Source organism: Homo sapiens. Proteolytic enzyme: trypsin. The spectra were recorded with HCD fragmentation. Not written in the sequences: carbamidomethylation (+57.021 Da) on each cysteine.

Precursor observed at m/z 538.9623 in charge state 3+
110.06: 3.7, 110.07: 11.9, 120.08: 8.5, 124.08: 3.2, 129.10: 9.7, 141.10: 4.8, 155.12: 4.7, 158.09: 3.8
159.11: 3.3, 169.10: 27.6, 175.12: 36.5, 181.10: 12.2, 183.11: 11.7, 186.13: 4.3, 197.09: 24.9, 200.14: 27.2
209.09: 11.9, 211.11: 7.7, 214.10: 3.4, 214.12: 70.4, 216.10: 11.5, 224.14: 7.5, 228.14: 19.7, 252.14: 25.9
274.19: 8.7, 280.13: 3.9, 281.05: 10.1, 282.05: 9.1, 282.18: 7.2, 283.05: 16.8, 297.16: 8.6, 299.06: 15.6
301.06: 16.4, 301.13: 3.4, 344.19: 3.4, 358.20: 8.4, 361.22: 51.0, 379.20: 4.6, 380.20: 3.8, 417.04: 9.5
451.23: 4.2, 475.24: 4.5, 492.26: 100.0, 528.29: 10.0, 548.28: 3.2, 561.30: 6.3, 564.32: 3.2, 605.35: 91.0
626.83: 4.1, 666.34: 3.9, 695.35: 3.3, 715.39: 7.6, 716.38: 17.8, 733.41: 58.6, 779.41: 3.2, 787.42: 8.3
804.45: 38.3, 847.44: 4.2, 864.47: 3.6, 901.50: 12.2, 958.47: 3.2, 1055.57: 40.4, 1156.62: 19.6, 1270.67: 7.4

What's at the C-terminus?
The residue is arginine (R).

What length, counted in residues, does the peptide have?
A total of 15 residues.

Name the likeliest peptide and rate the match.
VNINTATPAQLMSVR 99%

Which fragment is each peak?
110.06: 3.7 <unassigned>, 110.07: 11.9 <unassigned>, 120.08: 8.5 <unassigned>, 124.08: 3.2 <unassigned>, 129.10: 9.7 <unassigned>, 141.10: 4.8 <internal PA-CO>, 155.12: 4.7 <unassigned>, 158.09: 3.8 <y1-NH3>
159.11: 3.3 <unassigned>, 169.10: 27.6 <internal PA>, 175.12: 36.5 <y1>, 181.10: 12.2 <unassigned>, 183.11: 11.7 <unassigned>, 186.13: 4.3 <a2>, 197.09: 24.9 <b2-NH3>, 200.14: 27.2 <internal NI-CO>
209.09: 11.9 <unassigned>, 211.11: 7.7 <unassigned>, 214.10: 3.4 <unassigned>, 214.12: 70.4 <b2>, 216.10: 11.5 <internal NT>, 224.14: 7.5 <unassigned>, 228.14: 19.7 <internal NI>, 252.14: 25.9 <unassigned>
274.19: 8.7 <y2>, 280.13: 3.9 <unassigned>, 281.05: 10.1 <unassigned>, 282.05: 9.1 <unassigned>, 282.18: 7.2 <unassigned>, 283.05: 16.8 <unassigned>, 297.16: 8.6 <internal PAQ>, 299.06: 15.6 <unassigned>
301.06: 16.4 <unassigned>, 301.13: 3.4 <unassigned>, 344.19: 3.4 <y3-NH3>, 358.20: 8.4 <y6-H2O²⁺>, 361.22: 51.0 <y3>, 379.20: 4.6 <unassigned>, 380.20: 3.8 <unassigned>, 417.04: 9.5 <unassigned>
451.23: 4.2 <unassigned>, 475.24: 4.5 <y4-NH3>, 492.26: 100.0 <y4>, 528.29: 10.0 <y10-H2O²⁺>, 548.28: 3.2 <unassigned>, 561.30: 6.3 <unassigned>, 564.32: 3.2 <unassigned>, 605.35: 91.0 <y5>
626.83: 4.1 <unassigned>, 666.34: 3.9 <unassigned>, 695.35: 3.3 <unassigned>, 715.39: 7.6 <y6-H2O>, 716.38: 17.8 <y6-NH3>, 733.41: 58.6 <y6>, 779.41: 3.2 <unassigned>, 787.42: 8.3 <y7-NH3>
804.45: 38.3 <y7>, 847.44: 4.2 <unassigned>, 864.47: 3.6 <b9-H2O>, 901.50: 12.2 <y8>, 958.47: 3.2 <unassigned>, 1055.57: 40.4 <y10-H2O>, 1156.62: 19.6 <y11-H2O>, 1270.67: 7.4 <y12-H2O>

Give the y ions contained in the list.
y1, y2, y3, y4, y5, y6, y7 and y8.